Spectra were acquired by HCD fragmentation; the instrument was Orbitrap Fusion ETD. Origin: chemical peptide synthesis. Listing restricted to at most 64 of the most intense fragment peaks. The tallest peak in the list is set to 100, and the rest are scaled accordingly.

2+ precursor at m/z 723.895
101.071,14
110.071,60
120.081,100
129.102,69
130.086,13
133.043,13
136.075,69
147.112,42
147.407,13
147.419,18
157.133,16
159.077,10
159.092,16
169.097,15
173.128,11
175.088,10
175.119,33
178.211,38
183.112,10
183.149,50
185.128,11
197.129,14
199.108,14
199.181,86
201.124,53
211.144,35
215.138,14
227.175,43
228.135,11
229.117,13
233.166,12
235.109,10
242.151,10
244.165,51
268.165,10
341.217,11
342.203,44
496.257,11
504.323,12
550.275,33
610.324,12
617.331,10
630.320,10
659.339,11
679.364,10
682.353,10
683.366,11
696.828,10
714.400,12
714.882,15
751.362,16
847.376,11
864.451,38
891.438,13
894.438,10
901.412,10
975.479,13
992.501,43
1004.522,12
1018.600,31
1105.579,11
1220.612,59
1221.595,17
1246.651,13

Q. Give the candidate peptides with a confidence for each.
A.
1. LLDIQLENYTPK, 0.99

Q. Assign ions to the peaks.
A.
  147.11 y(1)
  244.17 y(2)
  751.36 y(6)
  864.45 y(7)
  992.50 y(8)
  1105.58 y(9)
  1220.61 y(10)
  227.18 b(2)
  342.20 b(3)
  129.10 y(1)-H2O
  130.09 y(1)-NH3
  975.48 y(8)-NH3
  199.18 a(2)
  714.88 precursor-H2O²⁺
  101.07 Q immonium
  136.08 Y immonium

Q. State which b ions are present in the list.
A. b2 and b3.

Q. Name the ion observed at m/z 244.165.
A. m/z 244.165 = y(2); the last 2 residues (PK), charge 1+.

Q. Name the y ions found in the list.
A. y1, y2, y6, y7, y8, y9 and y10.